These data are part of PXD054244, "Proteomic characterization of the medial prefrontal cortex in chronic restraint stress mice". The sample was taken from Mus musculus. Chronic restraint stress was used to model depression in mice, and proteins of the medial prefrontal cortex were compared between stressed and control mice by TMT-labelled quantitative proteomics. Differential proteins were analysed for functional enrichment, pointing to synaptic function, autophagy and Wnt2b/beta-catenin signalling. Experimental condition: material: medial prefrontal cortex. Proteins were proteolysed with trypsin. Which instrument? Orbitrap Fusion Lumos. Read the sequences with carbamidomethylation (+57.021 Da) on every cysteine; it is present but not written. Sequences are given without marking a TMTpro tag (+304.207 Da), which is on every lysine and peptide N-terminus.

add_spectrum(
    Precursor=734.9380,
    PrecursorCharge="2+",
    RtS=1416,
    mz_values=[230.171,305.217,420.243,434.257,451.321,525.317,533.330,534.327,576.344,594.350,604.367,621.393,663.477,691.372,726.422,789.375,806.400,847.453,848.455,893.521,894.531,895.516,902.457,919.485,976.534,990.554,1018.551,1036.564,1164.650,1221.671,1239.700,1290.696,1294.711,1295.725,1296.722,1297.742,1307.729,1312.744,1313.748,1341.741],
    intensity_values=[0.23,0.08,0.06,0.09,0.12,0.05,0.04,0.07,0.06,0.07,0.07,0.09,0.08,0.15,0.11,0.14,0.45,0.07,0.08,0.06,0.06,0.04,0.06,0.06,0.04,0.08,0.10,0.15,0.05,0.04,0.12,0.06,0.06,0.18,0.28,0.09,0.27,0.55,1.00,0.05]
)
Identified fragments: cleaved tag 305.217; b1+ 420.243; y1+ 451.321; y6++ 525.317; b2+ 576.344; y3+ 663.477; b3+ 691.372; p-NH3++ 726.422; b4-NH3+ 789.375; b4+ 806.400; y5+ 893.521; y5+ M+1 894.531; b5-NH3+ 902.457; b5+ 919.485; a6+ 990.554; b6+ 1018.551
Top hit: DRDDIVK - 0.99
Modified residues: only the fixed ones
Molecular formula: C51[13C]14H111N13[15N]4O20
Calculated mass: 1467.8542 Da
Precursor mass error: +4.9 ppm
Bonds covered: 6 of 6
Protein: Plasma membrane calcium-transporting ATPase 1 (Atp2b1, G5E829)
Location: 628-634